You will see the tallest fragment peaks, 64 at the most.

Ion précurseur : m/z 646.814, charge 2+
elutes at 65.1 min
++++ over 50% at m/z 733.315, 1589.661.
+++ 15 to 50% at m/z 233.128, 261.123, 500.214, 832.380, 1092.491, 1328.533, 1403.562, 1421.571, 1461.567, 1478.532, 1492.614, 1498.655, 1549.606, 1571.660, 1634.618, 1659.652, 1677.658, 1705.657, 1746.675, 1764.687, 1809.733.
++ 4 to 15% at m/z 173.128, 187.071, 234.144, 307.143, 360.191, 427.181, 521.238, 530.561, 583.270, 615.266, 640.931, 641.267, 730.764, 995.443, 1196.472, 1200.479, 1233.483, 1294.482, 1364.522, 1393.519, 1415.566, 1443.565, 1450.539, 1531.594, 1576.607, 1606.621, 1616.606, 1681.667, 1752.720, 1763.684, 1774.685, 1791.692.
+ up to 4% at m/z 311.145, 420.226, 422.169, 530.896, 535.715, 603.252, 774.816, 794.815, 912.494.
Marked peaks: 307.143 y(2), 422.169 y(3), 521.238 y(4), 733.315 y(6), 832.380 y(7), 995.443 y(8), 1092.491 y(9), 173.128 a(2)
Best match: TVPYVPDVDC(cam)K, 99%
Modifications: carbamidomethylation on C10
Elemental formula: C57H89N13O19S
Monoisotopic mass: 1291.6118 Da
Observed mass: 1291.613 Da
Order not shown by the fragments: T1-V2, P6-D7, C10-K11

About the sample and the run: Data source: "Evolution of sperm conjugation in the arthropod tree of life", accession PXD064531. Spermatostyles microdissected from seminal vesicles, sperm removed, solubilised in Laemmli buffer, separated by SDS-PAGE into 4 slices, in-gel trypsin digestion; nanoLC C18 90 min gradient on Orbitrap Fusion Lumos, data-dependent top-20 CID MS/MS. Sample details: organism: Cuerna striata; material: spermatostyles (pooled from several males); extract: SDS-PAGE gel slice, in-gel tryptic digest; fraction: gel slice 4. Enzymatic digestion was performed using trypsin. Data were collected on Orbitrap Fusion Lumos.